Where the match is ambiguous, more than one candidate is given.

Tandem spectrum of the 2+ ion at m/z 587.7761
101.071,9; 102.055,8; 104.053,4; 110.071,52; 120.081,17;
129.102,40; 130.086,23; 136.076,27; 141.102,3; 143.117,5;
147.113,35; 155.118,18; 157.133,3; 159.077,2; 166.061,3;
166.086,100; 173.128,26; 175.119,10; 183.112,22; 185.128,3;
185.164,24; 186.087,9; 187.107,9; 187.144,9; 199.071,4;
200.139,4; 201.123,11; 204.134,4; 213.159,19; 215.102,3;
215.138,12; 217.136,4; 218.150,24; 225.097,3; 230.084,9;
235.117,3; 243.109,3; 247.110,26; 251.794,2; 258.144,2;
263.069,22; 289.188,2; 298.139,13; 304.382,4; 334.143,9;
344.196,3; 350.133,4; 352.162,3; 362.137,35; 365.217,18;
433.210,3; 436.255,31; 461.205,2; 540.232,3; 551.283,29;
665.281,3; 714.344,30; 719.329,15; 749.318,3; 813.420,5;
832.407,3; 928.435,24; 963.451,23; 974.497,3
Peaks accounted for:
129.102 y1-18
362.137 b3
147.113 y1
436.255 y4
714.344 y6
551.283 y5
136.076 imm. Y
247.110 b2
218.150 y2
928.435 y8
130.086 y1-17
183.112 b2-64
365.217 y3
120.081 imm. F
298.139 b3-64
201.123 y2-17
334.143 a3
813.420 y7
104.053 imm. M
200.139 y2-18
350.133 int(YN[+0.9840]A)
433.210 a4
461.205 b4
Leading candidate: VM[+15.9949]DVYN[+0.9840]AFAK
How sure: very strong, 99%
Monoisotopic mass: 1173.5376 Da; Mass error: +0.0 ppm; Explained intensity: 49%; Bond coverage: 8 of 9; Measured neutral mass: 1173.538 Da

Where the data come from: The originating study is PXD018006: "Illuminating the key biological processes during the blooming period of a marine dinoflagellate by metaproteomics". This one is from Prorocentrum donghaiense. The peptides result from digestion with trypsin. Mass spectrometer: Q Exactive HF. Fragmentation method: HCD.